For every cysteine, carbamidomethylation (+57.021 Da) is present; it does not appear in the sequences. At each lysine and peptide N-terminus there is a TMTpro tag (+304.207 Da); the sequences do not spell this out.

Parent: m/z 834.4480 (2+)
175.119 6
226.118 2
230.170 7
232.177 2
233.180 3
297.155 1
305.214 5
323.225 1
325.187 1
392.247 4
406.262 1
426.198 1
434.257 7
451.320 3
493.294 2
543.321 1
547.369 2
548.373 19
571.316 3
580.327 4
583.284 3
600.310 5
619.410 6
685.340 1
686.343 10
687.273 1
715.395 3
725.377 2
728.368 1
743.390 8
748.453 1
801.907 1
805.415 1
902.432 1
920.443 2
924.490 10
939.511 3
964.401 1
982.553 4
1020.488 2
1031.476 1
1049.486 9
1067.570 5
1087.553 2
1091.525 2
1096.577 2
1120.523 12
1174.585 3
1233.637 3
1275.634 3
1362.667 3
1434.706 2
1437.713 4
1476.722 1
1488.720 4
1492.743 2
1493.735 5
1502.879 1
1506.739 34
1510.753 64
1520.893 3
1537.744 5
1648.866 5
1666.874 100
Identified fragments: 451.320 (y1+ +K) | 548.373 (y2+ +P) | 619.410 (y3+ +A) | 748.453 (y4+ +E) | 982.553 (y6+ +FS) | 434.257 (b1+ +E) | 571.316 (b2+ +H) | 686.343 (b3+ +D) | 920.443 (b5+ +FS) | 1049.486 (b6+ +E) | 1120.523 (b7+ +A) | 902.432 (b5-H2O+) | 1031.476 (b6-H2O+) | 406.262 (a1+) | 543.321 (a2+) | 305.214 (tag ion)
Call: EHDFSEAPK
Match confidence: 99%
Mods: only the fixed ones
Molecular formula: C62[13C]14H116N14[15N]4O23
Matched intensity: 20%
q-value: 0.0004
Source protein: Myosin-binding protein C, cardiac-type (LOC103059827, A0A9F2QZM3)
Residues the ladder does not order: F4-S5

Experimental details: Sample source (organism): Python bivittatus. Sample conditions: material: heart ventricle tissue; mixed: pooled feeding timepoints (TMT multiplex). The peptides result from digestion with trypsin. Run on Q Exactive HF-X. Note that fragments of known charge are reported as if singly charged.